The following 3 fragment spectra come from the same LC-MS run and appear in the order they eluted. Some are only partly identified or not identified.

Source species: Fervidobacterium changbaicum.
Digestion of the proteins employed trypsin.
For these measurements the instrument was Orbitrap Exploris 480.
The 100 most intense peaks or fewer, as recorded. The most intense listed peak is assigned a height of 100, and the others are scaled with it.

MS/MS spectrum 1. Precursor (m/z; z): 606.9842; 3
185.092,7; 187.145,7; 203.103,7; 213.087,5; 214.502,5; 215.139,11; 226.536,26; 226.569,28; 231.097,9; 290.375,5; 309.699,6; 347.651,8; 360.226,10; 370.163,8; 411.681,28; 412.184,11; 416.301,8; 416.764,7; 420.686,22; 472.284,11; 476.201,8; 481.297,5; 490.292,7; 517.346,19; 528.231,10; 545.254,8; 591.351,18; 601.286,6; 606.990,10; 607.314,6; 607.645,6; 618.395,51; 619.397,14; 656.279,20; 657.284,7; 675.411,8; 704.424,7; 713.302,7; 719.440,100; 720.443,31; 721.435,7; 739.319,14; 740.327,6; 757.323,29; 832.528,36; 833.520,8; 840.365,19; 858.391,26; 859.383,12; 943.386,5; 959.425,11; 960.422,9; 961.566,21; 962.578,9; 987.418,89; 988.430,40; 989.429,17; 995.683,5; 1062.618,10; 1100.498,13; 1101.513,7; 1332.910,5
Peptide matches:
#1 C(pyrocam)LRDQTTEITTTLRK, probability 0.70
#2 other, probability 0.30
Marked peaks:
int(TT-H2O)	185.092
int(IT-CO)	187.145
int(TT)	203.103
int(TE-H2O)	213.087
int(IT)	215.139
int(TE)	231.097
y5(2+)	309.699
y6(2+)	360.226
b6-H2O(2+)	370.163
y3	416.301
y7(2+)	416.764
b7-H2O(2+)	420.686
y8-H2O(2+)	472.284
y8(2+)	481.297
y4	517.346
b4	528.231
b10(2+)	601.286
y5	618.395
y5 iso1	619.397
b5	656.279
b5 iso1	657.284
y6	719.440
y6 iso1	720.443
b6-H2O	739.319
b6-H2O iso1	740.327
b6	757.323
y7	832.528
b7-H2O	840.365
b7	858.391
a8	959.425
a8 iso1	960.422
y8	961.566
b8	987.418
b8 iso1	988.430
b8 iso2	989.429
y9	1062.618
b9	1100.498

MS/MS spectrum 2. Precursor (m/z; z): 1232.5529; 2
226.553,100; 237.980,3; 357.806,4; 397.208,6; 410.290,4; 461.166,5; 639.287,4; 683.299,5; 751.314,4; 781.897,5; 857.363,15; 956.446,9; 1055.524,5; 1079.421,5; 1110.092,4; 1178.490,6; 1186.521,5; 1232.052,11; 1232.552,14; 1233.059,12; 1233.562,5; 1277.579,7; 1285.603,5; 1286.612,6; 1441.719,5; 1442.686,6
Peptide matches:
#1 AAFDYAMDHGVVMVVSSGNDYSK via the M+1 peak, probability 0.90
Modifications: none | Order taken from the database: A1-A6, M7-H9, M13-V14, G18-D20, Y21-K23
Marked peaks:
y3	397.208
b6	639.287
y6	683.299
y8	857.363
y9	956.446
b10	1079.421
b11	1178.490
y11	1186.521
p(2+)	1232.052
p(2+) iso1	1232.552
p(2+) iso2	1233.059
p(2+) iso3	1233.562
b12	1277.579
y12	1285.603
y12 iso1	1286.612
y14	1441.719

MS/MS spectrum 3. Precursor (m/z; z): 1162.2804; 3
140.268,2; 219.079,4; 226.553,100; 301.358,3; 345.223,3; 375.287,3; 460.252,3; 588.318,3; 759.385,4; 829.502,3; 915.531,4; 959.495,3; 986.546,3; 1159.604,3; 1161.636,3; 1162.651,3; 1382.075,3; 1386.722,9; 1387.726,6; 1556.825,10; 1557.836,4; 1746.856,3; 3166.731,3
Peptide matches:
#1 AM(ox)LQDIAILTGGIVASEEVGINLEDLTLQDLGR via the M+1 peak, probability 0.90
Modifications: oxidation on M2 | Order taken from the database: A1-M2, L3-A7, I8-V19, G20-I21, N22-L23, E24-D25, L26-L28, L31-R33
Marked peaks:
b2	219.079
y3	345.223
y4	460.252
y5	588.318
b7	759.385
y8	915.531
y10	1159.604
y12	1386.722
y12 iso1	1387.726
y14	1556.825
y14 iso1	1557.836